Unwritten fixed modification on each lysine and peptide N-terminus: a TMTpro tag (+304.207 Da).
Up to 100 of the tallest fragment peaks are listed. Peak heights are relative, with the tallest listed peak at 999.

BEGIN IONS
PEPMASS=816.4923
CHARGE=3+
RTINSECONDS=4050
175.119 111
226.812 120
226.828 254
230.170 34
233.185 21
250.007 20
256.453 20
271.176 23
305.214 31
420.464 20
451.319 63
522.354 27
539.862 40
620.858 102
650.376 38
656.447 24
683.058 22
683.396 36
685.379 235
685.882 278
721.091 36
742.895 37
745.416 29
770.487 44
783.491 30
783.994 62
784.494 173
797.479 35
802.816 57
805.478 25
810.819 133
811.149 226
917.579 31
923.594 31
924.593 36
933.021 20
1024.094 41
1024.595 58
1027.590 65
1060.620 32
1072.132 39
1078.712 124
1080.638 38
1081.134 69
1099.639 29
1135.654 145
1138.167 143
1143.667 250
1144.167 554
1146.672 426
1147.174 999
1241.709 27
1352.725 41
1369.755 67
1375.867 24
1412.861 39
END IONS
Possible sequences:
  KLLDEGRAGENVGVLLR (near certain, 99%)
Modifications: only the fixed ones
Elemental formula: C95[13C]14H189N27[15N]4O31
Monoisotopic mass: 2446.4517 Da
Share of listed intensity explained: 32%
Backbone bonds with an ion: 9 of 16
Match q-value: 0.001
Measured neutral mass: 2446.455 Da
Stretches of unproven order: K1-L3, G6-R7, A8-E10, V12-V14
Peak labels: 175.119 y_1+; 271.176 y_2-NH3+; 305.214 intact tag; 539.862 b_4++; 620.858 y_12++; 656.447 y_6+; 685.379 y_13++; 685.882 y_13++ iso1; 742.895 y_14++; 770.487 y_7+; 810.819 prec-NH3+++; 811.149 prec-NH3+++ iso1; 1024.094 b_14++; 1024.595 b_14++ iso1; 1027.590 y_10+; 1072.132 b_15-NH3++; 1078.712 b_4+; 1080.638 b_15++; 1081.134 b_15++ iso1; 1352.725 y_13-NH3+; 1369.755 y_13+

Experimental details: The digestion used trypsin. Data acquired on Orbitrap Fusion Lumos.